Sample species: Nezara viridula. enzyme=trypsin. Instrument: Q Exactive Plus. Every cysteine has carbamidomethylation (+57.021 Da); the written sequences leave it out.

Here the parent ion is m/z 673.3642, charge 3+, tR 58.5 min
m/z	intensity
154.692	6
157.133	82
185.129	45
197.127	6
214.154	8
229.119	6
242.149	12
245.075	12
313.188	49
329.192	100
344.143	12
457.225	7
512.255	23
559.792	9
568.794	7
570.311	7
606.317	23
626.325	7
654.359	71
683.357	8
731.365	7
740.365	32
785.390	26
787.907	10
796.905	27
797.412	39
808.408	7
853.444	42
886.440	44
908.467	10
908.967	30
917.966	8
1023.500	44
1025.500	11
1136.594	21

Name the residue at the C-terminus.
Arginine, i.e. R.

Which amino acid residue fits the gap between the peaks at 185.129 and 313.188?
Peak-to-peak difference 128.059; matches glutamine (Q), residue mass 128.059.

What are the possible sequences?
ALQLLDEVLHTMPIDGPR
Estimated probability: 99%
Could also be: -

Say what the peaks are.
a2 (157.133); b2 (185.129); int LQ-CO (214.154); int LD (229.119); int LQ (242.149); int DE (245.075); b3 (313.188); y3 (329.192); int DEV (344.143); int LDEV (457.225); y9(2+) (512.255); y10-H2O(2+) (559.792); y10(2+) (568.794); y6 (654.359); y13-H2O(2+) (731.365); y13(2+) (740.365); y7 (785.390); y14-H2O(2+) (787.907); y14(2+) (796.905); y14(2+) isotope (797.412); y15(2+) (853.444); y8 (886.440); y16-H2O(2+) (908.467); y16-NH3(2+) (908.967); y9 (1023.500); y10 (1136.594)

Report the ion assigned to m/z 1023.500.
The m/z 1023.500 peak is y9, meaning the last 9 residues (HTMPIDGPR), charge 1+.

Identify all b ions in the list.
b2 and b3.

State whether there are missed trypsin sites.
No, none.

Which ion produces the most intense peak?
m/z 329.192 represents y3, namely the last 3 residues (GPR), charge 1+.